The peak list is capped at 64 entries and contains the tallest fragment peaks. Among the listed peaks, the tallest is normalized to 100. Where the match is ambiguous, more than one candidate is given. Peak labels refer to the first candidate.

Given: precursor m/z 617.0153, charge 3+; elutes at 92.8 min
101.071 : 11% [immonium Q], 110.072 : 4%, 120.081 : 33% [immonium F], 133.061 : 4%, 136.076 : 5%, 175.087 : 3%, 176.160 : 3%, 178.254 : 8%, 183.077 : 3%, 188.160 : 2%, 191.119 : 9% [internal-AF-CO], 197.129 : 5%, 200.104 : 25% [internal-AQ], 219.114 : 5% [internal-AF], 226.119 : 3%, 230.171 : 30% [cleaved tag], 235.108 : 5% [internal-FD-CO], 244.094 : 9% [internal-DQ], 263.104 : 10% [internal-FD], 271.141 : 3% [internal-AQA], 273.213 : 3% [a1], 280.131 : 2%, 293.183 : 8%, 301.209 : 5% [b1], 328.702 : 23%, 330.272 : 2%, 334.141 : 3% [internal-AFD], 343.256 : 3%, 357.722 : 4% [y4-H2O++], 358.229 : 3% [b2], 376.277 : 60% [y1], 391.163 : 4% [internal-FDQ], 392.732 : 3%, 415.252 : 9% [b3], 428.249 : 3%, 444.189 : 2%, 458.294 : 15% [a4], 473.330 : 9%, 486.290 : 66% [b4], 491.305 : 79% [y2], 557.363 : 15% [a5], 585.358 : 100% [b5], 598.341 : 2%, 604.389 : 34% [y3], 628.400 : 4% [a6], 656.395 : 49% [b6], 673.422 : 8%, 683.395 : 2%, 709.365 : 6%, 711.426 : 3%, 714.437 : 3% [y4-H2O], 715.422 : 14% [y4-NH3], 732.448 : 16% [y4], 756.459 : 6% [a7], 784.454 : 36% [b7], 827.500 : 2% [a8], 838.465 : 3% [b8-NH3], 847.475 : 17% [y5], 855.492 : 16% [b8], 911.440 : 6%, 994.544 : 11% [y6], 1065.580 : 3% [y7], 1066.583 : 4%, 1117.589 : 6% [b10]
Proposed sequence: [+229.1629]-AGGAVAQAFDQIDK[+229.1629] (confident, 99%)
PTMs: a TMT 6/10/11-plex tag on the N-terminus and a TMT 6/10/11-plex tag on K14
Chemical formula: C76[13C]8H135N19[15N]2O25
Monoisotopic mass: 1848.0147 Da
Precursor error: +5.1 ppm
Bond coverage: 13 of 13
Organism: Desulfitobacterium hafniense
Neutral mass: 1848.024 Da

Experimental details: Species: Desulfitobacterium hafniense DCB-2. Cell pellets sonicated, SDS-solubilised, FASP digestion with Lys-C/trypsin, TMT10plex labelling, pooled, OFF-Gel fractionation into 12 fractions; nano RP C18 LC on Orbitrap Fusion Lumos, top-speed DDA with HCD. The sample: strain: DCB-2; material: cells; extract: OFF-Gel peptide fraction; fraction: 04. Protein cleavage by trypsin. Measured on Orbitrap Fusion Lumos (HCD).